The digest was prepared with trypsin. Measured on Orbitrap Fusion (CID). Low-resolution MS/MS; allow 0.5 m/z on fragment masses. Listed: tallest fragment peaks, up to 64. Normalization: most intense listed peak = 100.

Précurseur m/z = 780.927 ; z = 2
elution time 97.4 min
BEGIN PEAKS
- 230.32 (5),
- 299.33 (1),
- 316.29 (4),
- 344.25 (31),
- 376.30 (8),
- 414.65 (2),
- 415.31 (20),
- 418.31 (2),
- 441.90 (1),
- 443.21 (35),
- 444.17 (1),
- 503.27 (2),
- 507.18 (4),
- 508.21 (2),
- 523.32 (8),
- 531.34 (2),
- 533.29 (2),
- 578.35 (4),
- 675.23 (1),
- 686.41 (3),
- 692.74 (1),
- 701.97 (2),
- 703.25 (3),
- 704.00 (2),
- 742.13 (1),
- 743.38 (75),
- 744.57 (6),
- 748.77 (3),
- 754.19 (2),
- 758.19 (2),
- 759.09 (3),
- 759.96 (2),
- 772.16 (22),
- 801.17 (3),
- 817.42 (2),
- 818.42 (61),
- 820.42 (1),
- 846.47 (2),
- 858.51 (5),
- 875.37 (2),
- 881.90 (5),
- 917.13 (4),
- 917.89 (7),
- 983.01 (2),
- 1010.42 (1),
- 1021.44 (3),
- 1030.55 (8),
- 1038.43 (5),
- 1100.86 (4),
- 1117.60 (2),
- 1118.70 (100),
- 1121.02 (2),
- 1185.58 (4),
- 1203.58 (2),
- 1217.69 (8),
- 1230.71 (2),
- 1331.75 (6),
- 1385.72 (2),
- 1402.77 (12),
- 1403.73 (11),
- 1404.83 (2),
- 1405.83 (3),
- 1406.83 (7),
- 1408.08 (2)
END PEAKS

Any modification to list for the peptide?
Yes. To report: a TMT 6/10/11-plex tag on the N-terminus and a TMT 6/10/11-plex tag on K9.

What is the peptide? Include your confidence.
[+229.1629]-NVPYDGYFK[+229.1629] (prob. 99%)

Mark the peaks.
y7 at 1118.70, y4 at 743.38, b5 at 818.42, b2 at 443.21, b1 at 344.25, parent-H2O^2 at 772.16, a2 at 415.31, y8 at 1217.69, y1 at 376.30, y4 13C at 744.57, b7 at 1038.43, b8 at 1185.58, a1 at 316.29, b4 at 703.25, b2 13C at 444.17